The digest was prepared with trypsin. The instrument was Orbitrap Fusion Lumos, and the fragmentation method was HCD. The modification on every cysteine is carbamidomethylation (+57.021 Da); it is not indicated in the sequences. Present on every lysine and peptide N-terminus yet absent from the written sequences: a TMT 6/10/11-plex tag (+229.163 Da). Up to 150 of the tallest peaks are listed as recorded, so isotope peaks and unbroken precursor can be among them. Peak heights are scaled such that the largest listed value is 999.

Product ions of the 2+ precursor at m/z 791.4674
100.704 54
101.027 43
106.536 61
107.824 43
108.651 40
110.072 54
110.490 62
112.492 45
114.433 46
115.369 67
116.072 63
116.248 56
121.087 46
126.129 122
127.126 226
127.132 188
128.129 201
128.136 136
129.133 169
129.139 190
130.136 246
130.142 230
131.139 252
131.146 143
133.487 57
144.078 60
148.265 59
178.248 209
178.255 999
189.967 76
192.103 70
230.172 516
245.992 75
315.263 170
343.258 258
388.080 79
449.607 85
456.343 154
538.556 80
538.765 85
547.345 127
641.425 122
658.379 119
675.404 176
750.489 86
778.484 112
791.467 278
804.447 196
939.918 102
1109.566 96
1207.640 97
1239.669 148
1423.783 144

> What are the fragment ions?
547.35: y3 | 675.40: y4 | 804.45: y5 | 1239.67: y9 | 343.26: b1 | 456.34: b2 | 641.43: b4 | 778.48: b5 | 658.38: y4-NH3 | 1109.57: y8-NH3 | 315.26: a1 | 750.49: a5 | 791.47: p^2 | 110.07: Imm-H | 230.17: whole tag | 126.13: tag reporter | 127.13: tag reporter | 127.13: tag reporter | 128.13: tag reporter | 128.14: tag reporter | 129.13: tag reporter | 129.14: tag reporter | 130.14: tag reporter | 130.14: tag reporter | 131.14: tag reporter | 131.15: tag reporter

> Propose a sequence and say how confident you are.
ILQGHEQGNK
Assignment confidence: 99%

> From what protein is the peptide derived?
Ferredoxin (Dhaf_1265, B8G1A7), residues 31 to 40.

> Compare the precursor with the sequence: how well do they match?
The m/z calculates to 791.4593, so the error is +10.2 ppm.

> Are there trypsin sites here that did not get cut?
No, none.

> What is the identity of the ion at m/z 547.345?
m/z 547.345, ion y3, the last 3 residues (GNK), charge 1+.